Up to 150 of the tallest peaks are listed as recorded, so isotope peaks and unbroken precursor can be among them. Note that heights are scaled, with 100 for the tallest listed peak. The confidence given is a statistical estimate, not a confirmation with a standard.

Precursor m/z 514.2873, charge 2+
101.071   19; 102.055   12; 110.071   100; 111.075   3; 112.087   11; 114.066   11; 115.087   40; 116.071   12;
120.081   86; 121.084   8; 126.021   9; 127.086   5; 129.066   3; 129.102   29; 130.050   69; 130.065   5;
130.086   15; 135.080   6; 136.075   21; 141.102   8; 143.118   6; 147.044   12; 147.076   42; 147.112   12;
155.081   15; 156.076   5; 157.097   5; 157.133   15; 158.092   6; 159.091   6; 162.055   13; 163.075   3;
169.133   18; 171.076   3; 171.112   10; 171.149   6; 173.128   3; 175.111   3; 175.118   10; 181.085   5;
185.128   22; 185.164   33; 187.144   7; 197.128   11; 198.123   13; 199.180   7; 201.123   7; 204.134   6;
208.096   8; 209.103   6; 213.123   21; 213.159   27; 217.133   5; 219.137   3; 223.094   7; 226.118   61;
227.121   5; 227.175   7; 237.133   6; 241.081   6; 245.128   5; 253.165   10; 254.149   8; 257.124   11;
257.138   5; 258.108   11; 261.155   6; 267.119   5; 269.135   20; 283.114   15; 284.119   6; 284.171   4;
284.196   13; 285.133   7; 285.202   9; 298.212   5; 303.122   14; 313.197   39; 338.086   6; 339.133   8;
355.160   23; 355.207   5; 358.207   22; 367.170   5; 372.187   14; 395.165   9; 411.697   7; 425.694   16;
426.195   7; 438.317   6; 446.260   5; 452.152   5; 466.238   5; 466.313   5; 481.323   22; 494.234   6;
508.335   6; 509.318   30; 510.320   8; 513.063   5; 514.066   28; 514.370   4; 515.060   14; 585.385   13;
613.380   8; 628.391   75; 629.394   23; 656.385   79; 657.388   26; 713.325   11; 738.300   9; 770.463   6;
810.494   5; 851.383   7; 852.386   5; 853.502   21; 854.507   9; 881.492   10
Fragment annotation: y1 +Q at 147.076 | y3 +PQ at 372.187 | b1 +[+43.0058]-I at 157.097 | b2 +R at 313.197 | b4 +PV at 509.318 | b5 +F at 656.385 | b7 +PQ at 881.492 | y1-H2O at 129.066 | y1-NH3 at 130.050 | y2-H2O at 257.124 | y2-NH3 at 258.108 | y3-NH3 at 355.160 | a1 at 129.102 | a4 at 481.323 | a5 at 628.391 | a7 at 853.502 | immonium Q at 101.071 | immonium R-NH3 at 112.087 | immonium F at 120.081 | immonium F iso1 at 121.084 | b4 iso1 at 510.320 | a5 iso1 at 629.394 | b5 iso1 at 657.388 | a7 iso1 at 854.507
Possible sequences:
* [+43.0058]-IRPVFPQQ (moderate)

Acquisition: The sample originates from Rattus norvegicus. Recorded for this sample: method: nanoLC-MS/MS, data-dependent acquisition, label-free. The digest was prepared with trypsin.